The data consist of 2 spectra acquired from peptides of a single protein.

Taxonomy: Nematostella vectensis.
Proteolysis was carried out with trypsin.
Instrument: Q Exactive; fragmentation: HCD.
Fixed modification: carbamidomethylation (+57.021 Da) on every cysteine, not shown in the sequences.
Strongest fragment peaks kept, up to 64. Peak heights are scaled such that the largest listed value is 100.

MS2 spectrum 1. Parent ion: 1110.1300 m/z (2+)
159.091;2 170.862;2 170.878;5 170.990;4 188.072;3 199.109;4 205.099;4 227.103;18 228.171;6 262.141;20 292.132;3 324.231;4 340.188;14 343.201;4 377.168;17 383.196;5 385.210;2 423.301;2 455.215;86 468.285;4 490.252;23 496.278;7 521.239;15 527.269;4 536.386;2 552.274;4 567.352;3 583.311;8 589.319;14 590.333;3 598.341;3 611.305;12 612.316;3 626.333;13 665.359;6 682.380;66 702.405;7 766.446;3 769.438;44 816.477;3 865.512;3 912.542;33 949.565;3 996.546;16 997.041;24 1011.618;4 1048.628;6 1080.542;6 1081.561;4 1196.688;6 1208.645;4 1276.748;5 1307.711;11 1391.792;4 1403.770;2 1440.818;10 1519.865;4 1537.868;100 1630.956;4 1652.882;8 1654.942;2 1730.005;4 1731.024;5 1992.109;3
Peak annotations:
  199.109 int PE-CO
  205.099 int FG
  227.103 int PE
  228.171 b2+
  262.141 y2+
  324.231 int PLL
  340.188 int PEL
  377.168 y3+
  423.301 int VPLL
  455.215 int PELD
  468.285 int KPEL
  490.252 y4+
  536.386 int PLLVI
  567.352 b5+
  589.319 y5+
  590.333 y11-NH3++
  626.333 int PPFGQV
  665.359 b6-NH3+
  682.380 b6+
  702.405 y6+
  769.438 y14++
  865.512 b16++
  912.542 y8+
  996.546 y18++
  997.041 y18++ isotope
  1011.618 y9+
  1196.688 y11+
  1208.645 b11+
  1307.711 b12+
  1440.818 y13+
  1519.865 y14-H2O+
  1537.868 y14+
  1652.882 y15+
  1730.005 b16+
Proposed sequence: VKPELDPPFGQVPLLVIDDK - 99%

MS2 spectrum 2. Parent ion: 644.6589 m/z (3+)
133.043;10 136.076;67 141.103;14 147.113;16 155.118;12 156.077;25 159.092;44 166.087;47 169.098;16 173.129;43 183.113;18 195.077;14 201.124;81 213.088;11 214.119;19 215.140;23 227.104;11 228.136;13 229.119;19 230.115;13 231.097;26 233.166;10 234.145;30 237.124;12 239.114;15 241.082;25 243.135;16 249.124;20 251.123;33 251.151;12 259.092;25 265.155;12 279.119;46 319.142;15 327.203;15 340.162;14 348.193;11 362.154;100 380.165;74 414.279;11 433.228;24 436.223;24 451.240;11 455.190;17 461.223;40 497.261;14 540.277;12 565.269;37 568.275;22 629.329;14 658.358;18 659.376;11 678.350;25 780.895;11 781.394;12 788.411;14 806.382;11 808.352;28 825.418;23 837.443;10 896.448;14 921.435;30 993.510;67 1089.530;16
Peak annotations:
  147.113 y1+
  231.097 a2+
  234.145 y2+
  241.082 b2-H2O+
  259.092 b2+
  340.162 int TTH
  436.223 y4+
  455.190 int DTTH
  461.223 b8-H2O++
  497.261 y9++
  565.269 y5+
  629.329 int PAFLEA
  678.350 y6+
  780.895 y14++
  781.394 y14++ isotope
  808.352 b7-H2O+
  825.418 y7+
  837.443 y15++
  896.448 y8+
  921.435 b8-H2O+
  993.510 y9+
  1089.530 b10-H2O+
Proposed sequence: EELDTTHIPAFLEAMSK - 99%

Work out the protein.
Glutathione transferase (NEMVEDRAFT_v1g113255, A7SCI4).

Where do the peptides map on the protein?
VKPELDPPFGQVPLLVIDDK (43-62), EELDTTHIPAFLEAMSK (124-140).

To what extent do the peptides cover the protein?
Of the 205 residues in the protein, the peptides cover 37, or 18%.